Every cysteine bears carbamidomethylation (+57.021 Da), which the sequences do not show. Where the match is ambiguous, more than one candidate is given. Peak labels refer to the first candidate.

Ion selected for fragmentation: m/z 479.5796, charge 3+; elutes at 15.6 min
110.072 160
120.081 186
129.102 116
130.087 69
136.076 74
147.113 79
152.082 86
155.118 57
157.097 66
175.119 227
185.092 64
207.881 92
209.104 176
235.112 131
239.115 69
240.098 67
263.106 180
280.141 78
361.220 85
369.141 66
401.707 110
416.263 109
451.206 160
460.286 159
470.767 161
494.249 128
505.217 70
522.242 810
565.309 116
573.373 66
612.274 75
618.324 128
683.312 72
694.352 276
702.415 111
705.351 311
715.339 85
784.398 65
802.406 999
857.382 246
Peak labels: 110.072 imm H, 157.097 PS-CO internal, 175.119 y1, 185.092 PS internal, 209.104 b2, 280.141 b3, 401.707 y7++, 416.263 y3, 451.206 b5, 494.249 a6, 505.217 b6-NH3, 522.242 b6, 618.324 y5, 705.351 y6, 784.398 y7-H2O, 802.406 y7
What it could be:
1. AHAGNAIPSSDQIR (very high, 99%)
Monoisotopic mass: 1435.7168 Da; Precursor error: +0.1 ppm; Bond coverage: 9 of 13; From protein: Protein ERGIC-53 (LMAN1, P49257); Residues: 68-81; Taxon: Homo sapiens; Residues the ladder does not order: A1-H2, G4-N5, S10-D11, Q12-I13

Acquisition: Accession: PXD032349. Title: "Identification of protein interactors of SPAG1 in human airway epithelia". Taxon: Homo sapiens. Proteolytic enzyme: trypsin. The mass spectrometer used was Q Exactive HF, with HCD as the fragmentation method.